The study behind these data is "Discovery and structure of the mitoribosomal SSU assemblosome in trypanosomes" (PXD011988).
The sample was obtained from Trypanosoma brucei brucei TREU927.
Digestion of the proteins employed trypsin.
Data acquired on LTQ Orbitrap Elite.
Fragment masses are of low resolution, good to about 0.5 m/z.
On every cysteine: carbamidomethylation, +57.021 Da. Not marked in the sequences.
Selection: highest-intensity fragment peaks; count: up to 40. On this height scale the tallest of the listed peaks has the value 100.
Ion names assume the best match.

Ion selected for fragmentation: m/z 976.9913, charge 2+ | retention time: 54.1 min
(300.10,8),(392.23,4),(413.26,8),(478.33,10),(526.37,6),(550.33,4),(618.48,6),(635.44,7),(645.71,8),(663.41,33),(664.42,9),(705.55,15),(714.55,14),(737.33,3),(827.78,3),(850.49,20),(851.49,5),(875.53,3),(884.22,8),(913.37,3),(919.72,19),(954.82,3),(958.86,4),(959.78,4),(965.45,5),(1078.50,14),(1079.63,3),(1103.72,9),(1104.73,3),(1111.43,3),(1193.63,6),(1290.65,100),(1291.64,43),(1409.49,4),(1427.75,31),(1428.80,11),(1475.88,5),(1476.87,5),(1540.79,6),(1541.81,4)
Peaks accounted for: 478.33 y4+, 737.33 y7+, 850.49 y8+, 965.45 y9+, 1078.50 y10+, 1193.63 y11+, 1290.65 y12+, 1427.75 y13+, 714.55 y13++, 1540.79 y14+, 884.22 y16++, 919.72 y17++, 300.10 b3+, 413.26 b4+, 526.37 b5+, 663.41 b6+, 875.53 b8+, 1103.72 b10+, 1475.88 b14+, 705.55 y13-H2O++, 635.44 a6+, 664.42 b6+ 13C, 851.49 y8+ 13C, 1079.63 y10+ 13C, 1104.73 b10+ 13C, 1291.64 y12+ 13C, 1428.80 y13+ 13C, 1476.87 b14+ 13C, 1541.81 y14+ 13C
Peptide call: DALLLHPDIDLSGDTMAR
Estimated confidence: very strong, 99%
Calculated mass: 1951.9673 Da
Error: +0.4 ppm
Bond coverage: 12 of 17
Organism: Trypanosoma brucei